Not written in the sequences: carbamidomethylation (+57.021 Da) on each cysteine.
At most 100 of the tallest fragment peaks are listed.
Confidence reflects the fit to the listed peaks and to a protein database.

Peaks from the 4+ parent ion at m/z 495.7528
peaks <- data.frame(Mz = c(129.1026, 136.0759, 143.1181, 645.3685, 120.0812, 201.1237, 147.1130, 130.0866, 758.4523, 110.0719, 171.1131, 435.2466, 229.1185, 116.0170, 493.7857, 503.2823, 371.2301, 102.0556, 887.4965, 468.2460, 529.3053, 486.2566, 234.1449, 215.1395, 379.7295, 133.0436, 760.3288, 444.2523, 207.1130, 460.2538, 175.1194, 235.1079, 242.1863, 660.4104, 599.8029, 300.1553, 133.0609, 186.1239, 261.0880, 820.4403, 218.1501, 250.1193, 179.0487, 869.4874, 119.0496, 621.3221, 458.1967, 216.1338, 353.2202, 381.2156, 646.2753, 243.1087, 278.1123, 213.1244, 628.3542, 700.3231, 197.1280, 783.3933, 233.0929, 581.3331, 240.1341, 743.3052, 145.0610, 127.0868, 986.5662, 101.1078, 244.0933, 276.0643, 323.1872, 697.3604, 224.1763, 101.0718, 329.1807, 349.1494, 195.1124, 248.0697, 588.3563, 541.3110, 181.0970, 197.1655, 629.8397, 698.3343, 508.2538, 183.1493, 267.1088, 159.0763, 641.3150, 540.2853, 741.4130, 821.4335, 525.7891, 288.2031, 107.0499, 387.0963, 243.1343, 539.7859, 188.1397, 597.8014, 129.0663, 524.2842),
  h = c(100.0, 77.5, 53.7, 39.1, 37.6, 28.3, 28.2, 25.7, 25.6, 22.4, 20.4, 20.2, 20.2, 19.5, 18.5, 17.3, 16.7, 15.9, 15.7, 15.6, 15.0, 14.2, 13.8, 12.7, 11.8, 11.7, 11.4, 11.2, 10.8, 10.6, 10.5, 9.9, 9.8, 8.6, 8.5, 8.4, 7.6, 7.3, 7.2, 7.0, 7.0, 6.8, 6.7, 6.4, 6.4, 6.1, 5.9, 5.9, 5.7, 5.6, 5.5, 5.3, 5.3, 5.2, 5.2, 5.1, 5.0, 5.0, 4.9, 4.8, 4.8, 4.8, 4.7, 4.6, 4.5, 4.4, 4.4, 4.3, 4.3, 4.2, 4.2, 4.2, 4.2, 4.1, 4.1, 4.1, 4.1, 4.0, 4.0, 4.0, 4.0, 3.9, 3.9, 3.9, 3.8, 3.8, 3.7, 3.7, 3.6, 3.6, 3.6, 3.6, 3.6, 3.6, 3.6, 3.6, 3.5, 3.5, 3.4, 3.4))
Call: KLEN[+0.9840]CNYAVELGKNQAK
P(correct): 0.95
Other possibilities: none found
Mods: deamidation on N4
Theoretical neutral mass: 1978.9782 Da
Explained intensity: 68%
Backbone bonds with an ion: 12 of 16
Source protein: Plastin-2 (LCP1, P13796)
Protein positions: 456-472
Annotated peaks: 101.0718 -> immonium Q; 101.1078 -> a1; 102.0556 -> immonium E; 129.1026 -> y1-H2O; 130.0866 -> y1-NH3; 133.0436 -> immonium C(cam); 136.0759 -> immonium Y; 143.1181 -> internal AV-CO; 147.1130 -> y1; 171.1131 -> internal AV; 186.1239 -> internal GK; 201.1237 -> y2-NH3; 207.1130 -> internal YA-CO; 215.1395 -> internal LE-CO; 218.1501 -> y2; 224.1763 -> b2-H2O; 229.1185 -> internal VE; 235.1079 -> internal YA; 242.1863 -> b2; 243.1087 -> internal NQ; 243.1343 -> internal LE; 248.0697 -> internal N[+0.9840]C-CO; 250.1193 -> internal NY-CO; 276.0643 -> internal N[+0.9840]C; 278.1123 -> internal NY; 300.1553 -> internal AVE; 323.1872 -> y6^2; 329.1807 -> y3-NH3; 349.1494 -> internal NYA; 353.2202 -> b3-H2O; 371.2301 -> b3; 379.7295 -> y7^2; 435.2466 -> y8-H2O^2; 444.2523 -> y8^2; 460.2538 -> y4; 468.2460 -> b4-H2O; 486.2566 -> b4; 493.7857 -> y9^2; 529.3053 -> y10^2; 645.3685 -> y6; 743.3052 -> b6-NH3; 758.4523 -> y7; 760.3288 -> b6; 869.4874 -> y8-H2O; 887.4965 -> y8; 986.5662 -> y9

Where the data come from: The sample was obtained from Homo sapiens. Primary blood mononuclear cells from several donors were inflammatory stimulated, and the secreted proteins in the supernatant were analysed. Proteolysis was carried out with trypsin. MS2 fragmentation method: HCD.